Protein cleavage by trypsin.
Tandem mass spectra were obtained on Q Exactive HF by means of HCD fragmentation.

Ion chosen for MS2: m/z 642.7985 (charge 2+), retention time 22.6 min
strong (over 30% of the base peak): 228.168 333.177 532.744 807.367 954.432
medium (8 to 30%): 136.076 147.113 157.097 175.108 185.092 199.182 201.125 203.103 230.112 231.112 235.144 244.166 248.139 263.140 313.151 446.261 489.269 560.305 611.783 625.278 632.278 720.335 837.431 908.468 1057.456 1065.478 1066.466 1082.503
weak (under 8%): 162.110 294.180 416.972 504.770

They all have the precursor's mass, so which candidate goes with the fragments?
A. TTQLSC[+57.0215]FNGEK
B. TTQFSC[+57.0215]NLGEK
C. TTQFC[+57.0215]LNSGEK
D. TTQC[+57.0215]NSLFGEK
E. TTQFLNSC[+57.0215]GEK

B. Series b and y, matched ions: 5 for A, 9 for B, 6 for C, 5 for D and 6 for E.

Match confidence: 99%
Labelled peaks: 147.113: y1+, 175.108: a2+, 185.092: b2-H2O+, 203.103: b2+, 230.112: int(TQ), 313.151: b3-H2O+, 333.177: y3+, 446.261: y4+, 532.744: y9-H2O++, 560.305: y5+, 720.335: y6+, 807.367: y7+, 954.432: y8+, 1082.503: y9+